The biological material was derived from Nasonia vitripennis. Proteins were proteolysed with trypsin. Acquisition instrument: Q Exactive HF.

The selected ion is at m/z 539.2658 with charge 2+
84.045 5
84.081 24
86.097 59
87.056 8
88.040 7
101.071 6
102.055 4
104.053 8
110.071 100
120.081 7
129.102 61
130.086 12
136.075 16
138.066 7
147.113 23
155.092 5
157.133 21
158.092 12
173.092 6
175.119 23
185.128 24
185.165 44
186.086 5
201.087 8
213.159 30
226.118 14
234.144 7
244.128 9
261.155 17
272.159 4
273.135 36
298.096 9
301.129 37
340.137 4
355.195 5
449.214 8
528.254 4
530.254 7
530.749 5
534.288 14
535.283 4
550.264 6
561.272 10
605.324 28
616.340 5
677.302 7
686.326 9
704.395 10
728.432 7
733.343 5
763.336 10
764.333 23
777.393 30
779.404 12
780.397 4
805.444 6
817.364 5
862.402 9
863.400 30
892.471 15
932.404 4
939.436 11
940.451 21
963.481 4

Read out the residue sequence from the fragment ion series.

In neutral form, the 2+ precursor at m/z 539.2658 has a mass of 1076.517 Da.

For the y series, read from the C-terminus and start from water plus a proton (19.018):
y1 147.113: +128.095 = K
y2 261.155: +114.042 = N
y4 449.214: +188.059 = maybe G + M; order not shown
y5 550.264: +101.050 = T
y? 777.393: +227.129 = maybe A + R, or L/I + N, or Q + V; order not shown
y? 940.451: +163.058 = Y
Taking the last y ion from MH+ leaves 137.07 = H

Take a proton (1.007) as the start and read the b series from the N-terminus:
b2 301.129: +300.122 = maybe H + Y, or N + W; order not shown
b? 528.254: +227.125 = maybe A + R, or L/I + N, or Q + V; order not shown
b? 686.326: +158.072 = maybe A + S, or G + T; order not shown
b? 817.364: +131.038 = M
From the final b ion to the full peptide (MH+, water subtracted): 242.15 = maybe K + N; order not shown

Across the two ladders, b 686.326 to the complement of y 449.214: 57.01 = G

Reading, N- to C-terminus: HY<gap 227.125>TGMNK (unresolved stretches are given as masses).

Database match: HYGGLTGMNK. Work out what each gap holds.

The gap of 227.125 is GGL, calculated 227.127.
Whole peptide: calculated 1076.507 Da, measured 1076.517.

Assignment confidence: 0.90
Peak annotations: Imm-H (110.071); y1-H2O (129.102); Imm-L/I (86.097); b2 (301.129); a2 (273.135); y8 (777.393); Imm-K-NH3 (84.081); y1 (147.113); y9 (940.451); y2 (261.155); Imm-Y (136.075); y1-NH3 (130.086); b7 (686.326); y2-NH3 (244.128); Imm-M (104.053); y4 (449.214); Imm-N (87.056); precursor-H2O(2+) (530.254); y5 (550.264); b8 (817.364); precursor-NH3(2+) (530.749); b3-H2O (340.137); b5 (528.254)
Looks chimeric with: LASTVAGSGVSK (2+), giving b2 (185.128); y2 (234.144); b3 (272.159); y6 (534.288); y7 (605.324); y8 (704.395); y9 (805.444); y10 (892.471)